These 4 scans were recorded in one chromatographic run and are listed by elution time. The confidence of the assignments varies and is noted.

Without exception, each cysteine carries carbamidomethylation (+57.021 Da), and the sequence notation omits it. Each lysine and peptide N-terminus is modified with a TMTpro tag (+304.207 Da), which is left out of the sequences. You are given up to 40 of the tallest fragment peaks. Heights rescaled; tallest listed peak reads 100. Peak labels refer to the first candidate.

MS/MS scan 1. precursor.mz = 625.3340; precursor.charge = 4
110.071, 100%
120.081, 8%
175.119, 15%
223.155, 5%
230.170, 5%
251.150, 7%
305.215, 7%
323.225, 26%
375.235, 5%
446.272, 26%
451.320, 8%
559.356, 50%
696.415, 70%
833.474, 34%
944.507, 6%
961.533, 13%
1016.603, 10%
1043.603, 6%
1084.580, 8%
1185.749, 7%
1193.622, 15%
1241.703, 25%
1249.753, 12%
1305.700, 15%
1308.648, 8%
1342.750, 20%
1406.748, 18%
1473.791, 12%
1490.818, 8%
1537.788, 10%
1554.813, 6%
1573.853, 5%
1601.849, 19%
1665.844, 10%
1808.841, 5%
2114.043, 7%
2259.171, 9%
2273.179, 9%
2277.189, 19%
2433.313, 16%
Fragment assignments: none
Assignment: not identified
Neutral mass: 2497.307 Da

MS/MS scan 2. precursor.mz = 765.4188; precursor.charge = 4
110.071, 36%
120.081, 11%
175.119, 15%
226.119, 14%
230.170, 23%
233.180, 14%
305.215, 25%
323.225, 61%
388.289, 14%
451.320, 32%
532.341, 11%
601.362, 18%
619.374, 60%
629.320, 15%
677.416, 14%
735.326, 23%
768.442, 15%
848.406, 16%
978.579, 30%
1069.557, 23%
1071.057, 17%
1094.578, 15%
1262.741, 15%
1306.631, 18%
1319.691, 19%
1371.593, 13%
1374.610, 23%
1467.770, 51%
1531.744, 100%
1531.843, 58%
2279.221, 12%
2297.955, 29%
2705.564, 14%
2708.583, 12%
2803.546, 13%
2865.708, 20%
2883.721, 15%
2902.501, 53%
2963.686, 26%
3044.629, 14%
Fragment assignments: none
Assignment: unidentified
Neutral mass: 3057.646 Da

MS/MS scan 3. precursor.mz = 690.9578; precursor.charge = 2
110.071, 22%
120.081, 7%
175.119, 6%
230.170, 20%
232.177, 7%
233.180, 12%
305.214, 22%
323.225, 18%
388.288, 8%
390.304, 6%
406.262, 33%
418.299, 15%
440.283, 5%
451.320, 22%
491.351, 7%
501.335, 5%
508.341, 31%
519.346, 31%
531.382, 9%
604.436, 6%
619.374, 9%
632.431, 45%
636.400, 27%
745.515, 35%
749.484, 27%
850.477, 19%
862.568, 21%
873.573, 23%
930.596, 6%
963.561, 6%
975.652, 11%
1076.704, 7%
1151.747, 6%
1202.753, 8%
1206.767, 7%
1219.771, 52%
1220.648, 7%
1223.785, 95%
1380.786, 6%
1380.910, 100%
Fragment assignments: 305.214 is intact tag, 390.304 is a1, 418.299 is b1, 451.320 is y1, 491.351 is a2, 501.335 is b2-H2O, 519.346 is b2, 604.436 is a3, 619.374 is y3-NH3, 632.431 is b3, 636.400 is y3, 745.515 is b4, 749.484 is y4, 862.568 is y5, 930.596 is b6, 1380.910 is parent
Assignment: LTLLNAK
Certainty: medium
Neutral mass: 1379.901 Da

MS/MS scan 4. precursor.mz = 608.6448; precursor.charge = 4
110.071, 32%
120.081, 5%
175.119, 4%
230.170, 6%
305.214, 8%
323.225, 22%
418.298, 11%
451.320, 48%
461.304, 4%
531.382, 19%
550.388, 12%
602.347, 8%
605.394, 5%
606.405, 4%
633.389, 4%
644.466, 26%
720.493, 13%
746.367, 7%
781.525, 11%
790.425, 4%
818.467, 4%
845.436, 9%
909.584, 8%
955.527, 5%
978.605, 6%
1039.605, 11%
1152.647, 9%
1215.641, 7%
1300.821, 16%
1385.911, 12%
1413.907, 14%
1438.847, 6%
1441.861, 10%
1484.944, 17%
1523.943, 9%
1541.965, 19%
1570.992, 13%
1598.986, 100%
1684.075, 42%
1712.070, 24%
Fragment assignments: 305.214 is intact tag, 418.298 is b1, 451.320 is y1, 531.382 is b2, 605.394 is int(ATK), 720.493 is y3, 1598.986 is b10, 1712.070 is b11
Assignment: IIPPPGATKDILRK
Certainty: low
Neutral mass: 2430.550 Da

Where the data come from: The sample originates from Rattus norvegicus. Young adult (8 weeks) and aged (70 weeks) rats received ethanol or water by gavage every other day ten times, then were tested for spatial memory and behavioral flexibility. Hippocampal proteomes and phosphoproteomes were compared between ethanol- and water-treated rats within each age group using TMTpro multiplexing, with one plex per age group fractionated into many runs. The digestion used trypsin. Tandem mass spectra were obtained on Q Exactive HF.